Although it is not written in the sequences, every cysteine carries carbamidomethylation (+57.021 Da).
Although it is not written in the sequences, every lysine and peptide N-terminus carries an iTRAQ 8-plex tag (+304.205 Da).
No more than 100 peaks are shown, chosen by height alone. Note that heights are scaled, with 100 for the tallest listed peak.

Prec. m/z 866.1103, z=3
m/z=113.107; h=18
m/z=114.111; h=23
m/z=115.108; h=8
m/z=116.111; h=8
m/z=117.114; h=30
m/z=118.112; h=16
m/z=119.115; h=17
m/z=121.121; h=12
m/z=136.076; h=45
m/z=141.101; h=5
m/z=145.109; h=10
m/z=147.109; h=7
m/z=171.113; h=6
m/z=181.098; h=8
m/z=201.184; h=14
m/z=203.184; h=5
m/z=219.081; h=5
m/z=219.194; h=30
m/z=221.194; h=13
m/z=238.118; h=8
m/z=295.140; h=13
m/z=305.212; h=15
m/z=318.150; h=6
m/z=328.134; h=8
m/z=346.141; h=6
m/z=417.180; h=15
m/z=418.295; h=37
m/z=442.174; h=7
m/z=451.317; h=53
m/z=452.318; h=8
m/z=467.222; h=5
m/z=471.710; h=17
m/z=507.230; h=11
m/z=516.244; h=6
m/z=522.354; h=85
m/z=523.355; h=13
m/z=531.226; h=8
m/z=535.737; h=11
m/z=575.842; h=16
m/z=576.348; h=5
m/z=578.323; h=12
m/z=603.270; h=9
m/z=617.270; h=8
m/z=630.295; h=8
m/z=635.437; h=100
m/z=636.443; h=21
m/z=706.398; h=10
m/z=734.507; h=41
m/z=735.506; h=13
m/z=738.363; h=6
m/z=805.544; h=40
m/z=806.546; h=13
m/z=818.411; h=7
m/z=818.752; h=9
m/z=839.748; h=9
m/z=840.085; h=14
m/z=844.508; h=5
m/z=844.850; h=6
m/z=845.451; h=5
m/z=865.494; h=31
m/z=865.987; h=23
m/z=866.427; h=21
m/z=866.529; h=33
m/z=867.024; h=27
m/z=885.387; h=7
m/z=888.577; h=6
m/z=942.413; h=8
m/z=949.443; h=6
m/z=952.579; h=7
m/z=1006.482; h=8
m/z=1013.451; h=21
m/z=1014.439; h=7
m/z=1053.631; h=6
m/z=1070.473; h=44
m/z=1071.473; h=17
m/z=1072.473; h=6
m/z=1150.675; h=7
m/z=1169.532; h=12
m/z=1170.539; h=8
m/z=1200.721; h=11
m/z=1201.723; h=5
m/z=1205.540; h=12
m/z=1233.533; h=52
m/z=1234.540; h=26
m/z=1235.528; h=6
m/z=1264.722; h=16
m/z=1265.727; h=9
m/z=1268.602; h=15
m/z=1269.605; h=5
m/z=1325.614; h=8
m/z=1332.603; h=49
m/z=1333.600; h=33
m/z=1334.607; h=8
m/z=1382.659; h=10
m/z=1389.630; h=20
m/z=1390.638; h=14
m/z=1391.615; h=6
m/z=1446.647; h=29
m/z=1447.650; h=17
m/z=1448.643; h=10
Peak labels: 451.317 -> y1, 522.354 -> y2, 635.437 -> y3, 734.507 -> y4, 805.544 -> y5, 952.579 -> y6, 1053.631 -> y7, 1150.675 -> y8, 575.842 -> y8^2, 1264.722 -> y10, 418.295 -> b1, 578.323 -> b2, 738.363 -> b3, 885.387 -> b4, 942.413 -> b5, 1013.451 -> b6, 1070.473 -> b7, 1233.533 -> b8, 1332.603 -> b9, 1389.630 -> b10, 1446.647 -> b11, 888.577 -> y6-CH4SO, 1200.721 -> y10-CH4SO, 1169.532 -> b8-CH4SO, 1268.602 -> b9-CH4SO, 1205.540 -> a8, 171.113 -> internal AV, 219.081 -> internal M(+15.99)A, 318.150 -> internal M(+15.99)AV, 328.134 -> internal PTM(+15.99)-H2O, 346.141 -> internal PTM(+15.99), 417.180 -> internal PTM(+15.99)A, 516.244 -> internal PTM(+15.99)AV, 136.076 -> Y immonium, 305.212 -> cleaved tag, 113.107 -> reporter, 114.111 -> reporter, 115.108 -> reporter, 116.111 -> reporter, 117.114 -> reporter, 118.112 -> reporter, 119.115 -> reporter, 121.121 -> reporter, 452.318 -> y1 isotope, 523.355 -> y2 isotope, 576.348 -> y8^2 isotope, 636.443 -> y3 isotope, 735.506 -> y4 isotope, 806.546 -> y5 isotope, 1071.473 -> b7 isotope, 1072.473 -> b7 2nd isotope, 1170.539 -> b8-CH4SO isotope, 1201.723 -> y10-CH4SO isotope, 1234.540 -> b8 isotope, 1265.727 -> y10 isotope, 1269.605 -> b9-CH4SO isotope, 1333.600 -> b9 isotope, 1334.607 -> b9 2nd isotope, 1390.638 -> b10 isotope, 1447.650 -> b11 isotope, 1448.643 -> b11 2nd isotope
Best candidate: ICCM(+15.99)GAGYVGGPTM(+15.99)AVIAK
Reliability: 0.99
Modifications: oxidation on M4 and oxidation on M14; Formula: C97[13C]14H186N28[15N]2O32S4; Intensity explained: 73%; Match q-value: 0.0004; Observed mass: 2595.309 Da

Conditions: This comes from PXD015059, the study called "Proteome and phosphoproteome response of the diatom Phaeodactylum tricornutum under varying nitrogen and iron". Species of origin: Phaeodactylum tricornutum. Sample conditions: material: cells. The peptides come from proteins digested with trypsin. Data were collected on LTQ Orbitrap Velos.